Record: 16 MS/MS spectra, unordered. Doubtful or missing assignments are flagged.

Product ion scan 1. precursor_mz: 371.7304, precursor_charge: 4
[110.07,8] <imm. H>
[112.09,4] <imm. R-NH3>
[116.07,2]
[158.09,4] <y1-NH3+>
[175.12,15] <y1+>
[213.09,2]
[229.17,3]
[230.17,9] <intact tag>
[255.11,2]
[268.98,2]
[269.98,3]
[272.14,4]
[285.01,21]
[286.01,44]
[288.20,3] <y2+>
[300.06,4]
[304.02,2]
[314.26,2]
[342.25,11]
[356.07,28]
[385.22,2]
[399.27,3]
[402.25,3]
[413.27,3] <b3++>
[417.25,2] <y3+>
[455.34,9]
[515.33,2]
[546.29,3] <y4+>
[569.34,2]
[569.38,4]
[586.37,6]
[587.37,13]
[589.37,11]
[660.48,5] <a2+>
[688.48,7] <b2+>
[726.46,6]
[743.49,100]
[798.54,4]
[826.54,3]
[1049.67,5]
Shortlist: {"(tmt)-TK(tmt)HLEELR": "90%"}

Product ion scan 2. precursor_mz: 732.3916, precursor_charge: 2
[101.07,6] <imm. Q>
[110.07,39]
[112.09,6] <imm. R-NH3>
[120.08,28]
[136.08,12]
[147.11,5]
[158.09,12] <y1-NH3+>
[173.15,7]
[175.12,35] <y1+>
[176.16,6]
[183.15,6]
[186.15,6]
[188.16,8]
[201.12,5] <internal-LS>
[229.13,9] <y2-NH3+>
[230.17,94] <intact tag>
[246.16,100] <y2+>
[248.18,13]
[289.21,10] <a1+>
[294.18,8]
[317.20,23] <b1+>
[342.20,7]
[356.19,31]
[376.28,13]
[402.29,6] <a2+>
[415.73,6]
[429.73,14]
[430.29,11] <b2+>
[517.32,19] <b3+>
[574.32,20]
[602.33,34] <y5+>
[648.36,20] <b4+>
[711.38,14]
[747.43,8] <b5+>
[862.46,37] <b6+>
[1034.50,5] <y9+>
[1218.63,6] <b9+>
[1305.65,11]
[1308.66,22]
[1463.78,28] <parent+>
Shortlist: {"(tmt)-SLSMVDLQDAR": "99%"}

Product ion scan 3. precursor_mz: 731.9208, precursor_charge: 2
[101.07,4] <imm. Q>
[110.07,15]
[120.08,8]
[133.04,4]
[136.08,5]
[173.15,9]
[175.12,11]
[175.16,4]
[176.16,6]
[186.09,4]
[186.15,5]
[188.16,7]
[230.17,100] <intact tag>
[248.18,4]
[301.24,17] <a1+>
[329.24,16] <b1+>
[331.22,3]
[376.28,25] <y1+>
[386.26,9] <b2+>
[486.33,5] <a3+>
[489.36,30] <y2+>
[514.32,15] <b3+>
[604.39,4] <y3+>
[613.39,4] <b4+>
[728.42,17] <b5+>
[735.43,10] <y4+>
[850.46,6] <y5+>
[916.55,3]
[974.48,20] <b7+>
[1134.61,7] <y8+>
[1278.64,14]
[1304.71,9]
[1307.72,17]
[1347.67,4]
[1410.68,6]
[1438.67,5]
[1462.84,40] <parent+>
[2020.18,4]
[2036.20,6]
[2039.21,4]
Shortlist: {"(tmt)-VGQVDMDIK(tmt)": "99%"}

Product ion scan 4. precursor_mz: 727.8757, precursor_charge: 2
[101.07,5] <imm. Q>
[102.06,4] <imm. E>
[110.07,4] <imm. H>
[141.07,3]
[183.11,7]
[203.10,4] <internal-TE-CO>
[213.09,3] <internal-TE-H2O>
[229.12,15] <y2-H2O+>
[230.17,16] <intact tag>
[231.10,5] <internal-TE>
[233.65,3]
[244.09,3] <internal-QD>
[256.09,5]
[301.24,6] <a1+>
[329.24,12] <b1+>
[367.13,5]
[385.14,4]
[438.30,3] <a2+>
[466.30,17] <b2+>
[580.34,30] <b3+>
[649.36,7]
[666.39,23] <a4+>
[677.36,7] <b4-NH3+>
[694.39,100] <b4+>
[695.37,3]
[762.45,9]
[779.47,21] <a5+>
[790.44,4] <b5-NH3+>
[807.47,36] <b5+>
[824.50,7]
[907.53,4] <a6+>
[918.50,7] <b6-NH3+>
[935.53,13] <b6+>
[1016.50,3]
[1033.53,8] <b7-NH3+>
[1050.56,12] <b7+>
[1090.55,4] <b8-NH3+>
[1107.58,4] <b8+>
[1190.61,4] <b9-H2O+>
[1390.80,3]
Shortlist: {"(tmt)-VHNNLQDGTEV": "99%"}

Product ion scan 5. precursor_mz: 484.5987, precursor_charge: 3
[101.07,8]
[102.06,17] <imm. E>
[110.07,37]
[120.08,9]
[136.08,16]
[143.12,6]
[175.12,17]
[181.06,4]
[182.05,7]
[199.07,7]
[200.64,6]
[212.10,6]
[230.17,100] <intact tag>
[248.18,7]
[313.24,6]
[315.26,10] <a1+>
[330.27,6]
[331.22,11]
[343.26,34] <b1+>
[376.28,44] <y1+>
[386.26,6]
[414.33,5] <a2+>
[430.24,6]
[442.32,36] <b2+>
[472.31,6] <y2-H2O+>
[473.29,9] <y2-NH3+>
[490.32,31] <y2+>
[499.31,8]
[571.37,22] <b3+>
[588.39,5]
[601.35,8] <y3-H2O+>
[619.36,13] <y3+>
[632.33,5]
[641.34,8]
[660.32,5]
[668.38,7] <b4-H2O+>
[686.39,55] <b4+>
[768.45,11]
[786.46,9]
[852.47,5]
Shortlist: {"(tmt)-LVEDM(ox)ENK(tmt)": "99%"}

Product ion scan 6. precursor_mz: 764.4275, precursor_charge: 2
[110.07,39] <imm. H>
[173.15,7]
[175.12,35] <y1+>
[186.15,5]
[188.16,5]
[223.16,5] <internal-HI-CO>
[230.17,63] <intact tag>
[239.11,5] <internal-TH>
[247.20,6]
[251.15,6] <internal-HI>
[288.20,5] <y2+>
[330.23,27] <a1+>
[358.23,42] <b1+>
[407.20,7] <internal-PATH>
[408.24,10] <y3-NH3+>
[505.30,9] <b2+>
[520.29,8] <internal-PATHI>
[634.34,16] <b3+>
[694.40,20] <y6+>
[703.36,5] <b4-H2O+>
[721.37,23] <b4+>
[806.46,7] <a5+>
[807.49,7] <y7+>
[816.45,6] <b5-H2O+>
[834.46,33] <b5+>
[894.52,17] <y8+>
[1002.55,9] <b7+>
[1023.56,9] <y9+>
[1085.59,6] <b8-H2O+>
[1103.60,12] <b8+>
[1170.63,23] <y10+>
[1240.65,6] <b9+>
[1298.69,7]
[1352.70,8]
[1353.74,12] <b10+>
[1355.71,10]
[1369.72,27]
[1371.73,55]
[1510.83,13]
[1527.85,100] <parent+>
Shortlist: {"(tmt)-QFESLPATHIR": "99%"}

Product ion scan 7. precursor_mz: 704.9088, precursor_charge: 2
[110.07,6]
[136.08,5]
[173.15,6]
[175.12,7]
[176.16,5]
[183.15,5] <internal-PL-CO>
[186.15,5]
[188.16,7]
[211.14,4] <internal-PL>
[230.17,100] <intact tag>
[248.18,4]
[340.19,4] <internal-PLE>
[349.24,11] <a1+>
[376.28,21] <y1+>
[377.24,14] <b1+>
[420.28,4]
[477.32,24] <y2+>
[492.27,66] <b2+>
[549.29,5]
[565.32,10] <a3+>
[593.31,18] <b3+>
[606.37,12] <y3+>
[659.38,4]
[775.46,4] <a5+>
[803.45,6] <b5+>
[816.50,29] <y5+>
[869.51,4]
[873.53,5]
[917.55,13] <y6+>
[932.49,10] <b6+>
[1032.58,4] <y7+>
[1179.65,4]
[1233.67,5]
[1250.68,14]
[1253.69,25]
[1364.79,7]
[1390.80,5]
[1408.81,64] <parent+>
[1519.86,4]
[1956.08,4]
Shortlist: {"(tmt)-FDTPLETK(tmt)": "99%"}

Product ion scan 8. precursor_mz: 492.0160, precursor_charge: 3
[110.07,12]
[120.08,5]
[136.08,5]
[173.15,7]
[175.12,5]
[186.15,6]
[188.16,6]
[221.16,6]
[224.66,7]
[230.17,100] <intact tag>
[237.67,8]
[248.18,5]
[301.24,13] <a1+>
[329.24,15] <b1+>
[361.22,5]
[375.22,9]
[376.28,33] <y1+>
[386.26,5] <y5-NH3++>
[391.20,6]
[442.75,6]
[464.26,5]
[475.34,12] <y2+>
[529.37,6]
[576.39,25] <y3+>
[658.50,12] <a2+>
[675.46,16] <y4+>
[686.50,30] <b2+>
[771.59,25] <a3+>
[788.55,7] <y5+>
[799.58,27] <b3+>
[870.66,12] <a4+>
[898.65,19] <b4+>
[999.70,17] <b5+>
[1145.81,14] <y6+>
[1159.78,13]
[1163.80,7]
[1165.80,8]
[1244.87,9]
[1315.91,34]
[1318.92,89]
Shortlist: {"(tmt)-VK(tmt)IVTVK(tmt)": "99%"}

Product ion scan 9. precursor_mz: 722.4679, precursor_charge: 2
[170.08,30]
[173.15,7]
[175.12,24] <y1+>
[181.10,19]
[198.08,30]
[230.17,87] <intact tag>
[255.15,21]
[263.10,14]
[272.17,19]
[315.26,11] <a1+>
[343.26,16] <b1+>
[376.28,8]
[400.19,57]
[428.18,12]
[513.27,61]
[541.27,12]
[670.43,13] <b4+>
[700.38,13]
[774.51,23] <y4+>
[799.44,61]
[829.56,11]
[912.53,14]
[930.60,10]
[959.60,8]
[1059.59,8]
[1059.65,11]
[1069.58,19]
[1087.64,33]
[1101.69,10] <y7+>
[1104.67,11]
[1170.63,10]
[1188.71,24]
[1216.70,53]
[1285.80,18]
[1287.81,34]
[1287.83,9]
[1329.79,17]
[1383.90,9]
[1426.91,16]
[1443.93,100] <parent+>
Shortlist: {"(tmt)-IVLDK(tmt)LER": "90%"}

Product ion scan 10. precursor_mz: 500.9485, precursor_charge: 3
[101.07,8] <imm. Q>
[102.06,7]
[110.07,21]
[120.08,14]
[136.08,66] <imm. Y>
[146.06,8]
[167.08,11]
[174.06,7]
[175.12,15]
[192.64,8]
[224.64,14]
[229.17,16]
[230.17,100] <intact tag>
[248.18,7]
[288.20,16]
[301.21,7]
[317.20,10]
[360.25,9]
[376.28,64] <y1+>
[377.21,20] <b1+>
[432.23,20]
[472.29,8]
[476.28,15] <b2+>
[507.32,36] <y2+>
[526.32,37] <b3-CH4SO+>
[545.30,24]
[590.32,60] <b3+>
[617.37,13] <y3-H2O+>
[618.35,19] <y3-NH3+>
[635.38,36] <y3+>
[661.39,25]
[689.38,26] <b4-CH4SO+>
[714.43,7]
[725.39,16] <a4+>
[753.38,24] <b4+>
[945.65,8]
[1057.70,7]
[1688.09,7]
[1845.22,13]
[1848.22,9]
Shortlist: {"(tmt)-M(ox)VNYIQMK(tmt)": "99%"}

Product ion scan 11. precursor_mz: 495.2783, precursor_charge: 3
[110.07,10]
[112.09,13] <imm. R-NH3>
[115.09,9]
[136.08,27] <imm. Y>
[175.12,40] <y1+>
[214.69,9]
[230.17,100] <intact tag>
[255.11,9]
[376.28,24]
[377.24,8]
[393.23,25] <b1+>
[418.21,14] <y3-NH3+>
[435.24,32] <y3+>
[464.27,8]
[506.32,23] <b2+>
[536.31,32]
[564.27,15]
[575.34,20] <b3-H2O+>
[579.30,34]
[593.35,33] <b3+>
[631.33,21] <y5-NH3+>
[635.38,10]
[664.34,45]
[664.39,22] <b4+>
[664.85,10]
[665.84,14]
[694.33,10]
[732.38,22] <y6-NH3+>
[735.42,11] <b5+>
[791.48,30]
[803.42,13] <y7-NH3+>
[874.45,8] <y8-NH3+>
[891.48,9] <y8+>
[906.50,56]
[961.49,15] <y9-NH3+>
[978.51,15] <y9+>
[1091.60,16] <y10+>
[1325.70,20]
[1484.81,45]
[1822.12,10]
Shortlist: {"(tmt)-YLSAATGRPYR": "99%"}

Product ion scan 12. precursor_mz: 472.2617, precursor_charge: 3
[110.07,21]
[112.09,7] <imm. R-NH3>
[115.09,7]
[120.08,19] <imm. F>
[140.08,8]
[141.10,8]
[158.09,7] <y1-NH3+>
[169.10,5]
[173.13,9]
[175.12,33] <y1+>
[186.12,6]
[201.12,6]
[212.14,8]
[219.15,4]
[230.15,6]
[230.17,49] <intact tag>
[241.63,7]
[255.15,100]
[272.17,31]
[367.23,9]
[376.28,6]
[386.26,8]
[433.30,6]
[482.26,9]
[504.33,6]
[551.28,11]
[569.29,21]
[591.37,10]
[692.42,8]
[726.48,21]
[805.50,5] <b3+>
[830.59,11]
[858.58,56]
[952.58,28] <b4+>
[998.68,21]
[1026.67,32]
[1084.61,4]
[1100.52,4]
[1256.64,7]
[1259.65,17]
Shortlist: {"(tmt)-MK(tmt)SFC(cam)QR": "90%"}

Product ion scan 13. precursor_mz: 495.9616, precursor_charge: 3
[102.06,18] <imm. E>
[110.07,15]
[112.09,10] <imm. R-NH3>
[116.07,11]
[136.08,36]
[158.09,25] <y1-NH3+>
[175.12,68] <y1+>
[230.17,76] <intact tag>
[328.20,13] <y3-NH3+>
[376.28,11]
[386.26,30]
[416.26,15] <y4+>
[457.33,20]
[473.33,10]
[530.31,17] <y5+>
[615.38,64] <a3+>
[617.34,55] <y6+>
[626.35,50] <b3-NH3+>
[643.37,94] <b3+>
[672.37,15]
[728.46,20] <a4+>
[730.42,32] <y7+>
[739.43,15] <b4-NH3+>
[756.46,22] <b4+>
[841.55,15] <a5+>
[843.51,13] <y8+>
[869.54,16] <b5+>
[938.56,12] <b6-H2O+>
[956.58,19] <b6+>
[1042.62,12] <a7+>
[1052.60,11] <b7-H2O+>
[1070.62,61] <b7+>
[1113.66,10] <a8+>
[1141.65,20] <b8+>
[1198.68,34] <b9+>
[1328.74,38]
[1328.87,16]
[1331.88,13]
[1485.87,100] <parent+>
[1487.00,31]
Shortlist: {"(tmt)-RQEILSNAGLR": "99%"}

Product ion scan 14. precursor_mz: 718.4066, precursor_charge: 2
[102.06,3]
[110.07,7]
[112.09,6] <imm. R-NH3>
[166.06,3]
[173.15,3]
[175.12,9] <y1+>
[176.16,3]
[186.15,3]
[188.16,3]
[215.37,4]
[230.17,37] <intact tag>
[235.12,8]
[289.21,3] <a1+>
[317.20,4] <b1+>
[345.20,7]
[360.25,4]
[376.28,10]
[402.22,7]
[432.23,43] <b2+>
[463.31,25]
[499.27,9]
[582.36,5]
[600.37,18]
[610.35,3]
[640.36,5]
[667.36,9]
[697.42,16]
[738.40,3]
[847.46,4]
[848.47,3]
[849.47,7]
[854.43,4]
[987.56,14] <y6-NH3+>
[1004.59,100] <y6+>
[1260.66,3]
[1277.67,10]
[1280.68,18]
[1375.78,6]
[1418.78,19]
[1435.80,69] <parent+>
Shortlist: {"(tmt)-SDPNFK(tmt)NR": "75%"}

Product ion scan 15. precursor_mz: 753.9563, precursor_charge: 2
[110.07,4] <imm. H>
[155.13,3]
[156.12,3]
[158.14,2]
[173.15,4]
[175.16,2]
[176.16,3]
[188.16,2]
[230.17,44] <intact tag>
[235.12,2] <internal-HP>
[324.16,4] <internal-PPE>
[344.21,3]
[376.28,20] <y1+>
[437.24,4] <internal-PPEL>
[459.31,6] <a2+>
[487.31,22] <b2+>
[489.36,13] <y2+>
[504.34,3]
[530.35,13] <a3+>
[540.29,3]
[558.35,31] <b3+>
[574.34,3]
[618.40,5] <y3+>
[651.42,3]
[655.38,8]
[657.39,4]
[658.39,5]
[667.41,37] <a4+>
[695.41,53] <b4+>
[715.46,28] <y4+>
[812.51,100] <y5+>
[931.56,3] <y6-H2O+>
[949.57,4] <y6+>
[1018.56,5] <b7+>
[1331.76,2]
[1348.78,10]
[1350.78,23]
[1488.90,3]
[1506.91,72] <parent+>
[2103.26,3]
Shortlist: {"(ac)-SK(tmt)AHPPELK(tmt)": "99%"}

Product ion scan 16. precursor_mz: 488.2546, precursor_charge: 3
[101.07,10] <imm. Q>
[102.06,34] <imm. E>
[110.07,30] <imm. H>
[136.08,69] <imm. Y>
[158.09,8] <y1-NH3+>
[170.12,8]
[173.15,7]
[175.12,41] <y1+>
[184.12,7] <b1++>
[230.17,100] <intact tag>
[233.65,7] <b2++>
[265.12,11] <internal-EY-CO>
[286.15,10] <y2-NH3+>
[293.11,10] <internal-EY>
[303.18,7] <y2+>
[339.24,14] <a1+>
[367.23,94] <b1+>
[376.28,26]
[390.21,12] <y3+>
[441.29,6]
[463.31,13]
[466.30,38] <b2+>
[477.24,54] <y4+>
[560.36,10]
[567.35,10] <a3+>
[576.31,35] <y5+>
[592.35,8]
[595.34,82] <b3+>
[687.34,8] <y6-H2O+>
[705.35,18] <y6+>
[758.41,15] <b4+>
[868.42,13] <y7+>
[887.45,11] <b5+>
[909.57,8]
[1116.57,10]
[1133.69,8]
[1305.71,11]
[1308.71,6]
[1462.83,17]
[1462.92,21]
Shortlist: {"(tmt)-HVEYEVSSQR": "99%"}

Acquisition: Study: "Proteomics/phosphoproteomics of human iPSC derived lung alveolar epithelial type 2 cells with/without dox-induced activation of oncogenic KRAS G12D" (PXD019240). Species of origin: Homo sapiens. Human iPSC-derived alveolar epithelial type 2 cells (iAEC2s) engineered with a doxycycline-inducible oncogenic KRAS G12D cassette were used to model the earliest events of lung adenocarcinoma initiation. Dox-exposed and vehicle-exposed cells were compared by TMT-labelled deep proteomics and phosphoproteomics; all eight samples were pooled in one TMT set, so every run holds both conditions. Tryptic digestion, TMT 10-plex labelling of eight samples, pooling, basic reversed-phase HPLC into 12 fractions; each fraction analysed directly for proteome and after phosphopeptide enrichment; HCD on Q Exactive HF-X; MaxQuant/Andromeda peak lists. Digestion: trypsin. Source instrument: Q Exactive HF-X. Fragments with a clear isotope pattern were recalculated as singly charged ions.